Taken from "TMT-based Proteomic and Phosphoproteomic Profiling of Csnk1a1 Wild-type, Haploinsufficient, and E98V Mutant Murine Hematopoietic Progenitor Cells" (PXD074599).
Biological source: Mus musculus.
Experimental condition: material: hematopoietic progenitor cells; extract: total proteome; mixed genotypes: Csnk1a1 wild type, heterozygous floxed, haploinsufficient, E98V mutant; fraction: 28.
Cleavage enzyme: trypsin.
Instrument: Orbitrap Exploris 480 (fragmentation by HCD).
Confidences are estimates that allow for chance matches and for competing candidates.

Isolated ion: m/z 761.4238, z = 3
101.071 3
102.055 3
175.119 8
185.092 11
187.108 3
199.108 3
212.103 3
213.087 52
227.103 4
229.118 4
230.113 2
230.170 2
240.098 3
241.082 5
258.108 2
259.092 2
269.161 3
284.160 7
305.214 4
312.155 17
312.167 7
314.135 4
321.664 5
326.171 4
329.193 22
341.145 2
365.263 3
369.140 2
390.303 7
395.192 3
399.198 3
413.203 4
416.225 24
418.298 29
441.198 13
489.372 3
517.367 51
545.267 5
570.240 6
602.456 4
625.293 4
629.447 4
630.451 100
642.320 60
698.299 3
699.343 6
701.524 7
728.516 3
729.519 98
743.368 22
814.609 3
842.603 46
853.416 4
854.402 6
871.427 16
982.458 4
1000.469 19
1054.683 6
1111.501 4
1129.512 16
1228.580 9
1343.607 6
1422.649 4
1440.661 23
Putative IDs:
  (+304.21)-LVLVLPDVEEQTPESPGR - confident, 99%
Chemical formula: C95[13C]7H169N23[15N]2O33 | Error: +0.2 ppm | Explained intensity: 95% | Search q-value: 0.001
Peaks accounted for: 175.119 is y1; 329.193 is y3; 416.225 is y4; 545.267 is y5; 642.320 is y6; 321.664 is y6++; 743.368 is y7; 871.427 is y8; 1000.469 is y9; 1129.512 is y10; 1228.580 is y11; 1343.607 is y12; 1440.661 is y13; 418.298 is b1; 517.367 is b2; 630.451 is b3; 729.519 is b4; 842.603 is b5; 1054.683 is b7; 312.167 is y3-NH3; 399.198 is y4-NH3; 625.293 is y6-NH3; 853.416 is y8-H2O; 854.402 is y8-NH3; 982.458 is y9-H2O; 1111.501 is y10-H2O; 1422.649 is y13-H2O; 390.303 is a1; 489.372 is a2; 602.456 is a3; 701.524 is a4; 814.609 is a5; 185.092 is SP internal; 199.108 is TP internal; 212.103 is QT-H2O internal; 213.087 is PD internal; 227.103 is PE internal; 229.118 is VE internal; 230.113 is QT internal; 240.098 is EQ-H2O internal; 241.082 is EE-H2O internal; 258.108 is EQ internal; 259.092 is EE internal; 312.155 is PDV internal; 314.135 is PES internal; 326.171 is LPD internal; 441.198 is PDVE internal; 570.240 is PDVEE internal; 698.299 is PDVEEQ internal; 101.071 is Imm-Q; 102.055 is Imm-E; 305.214 is whole tag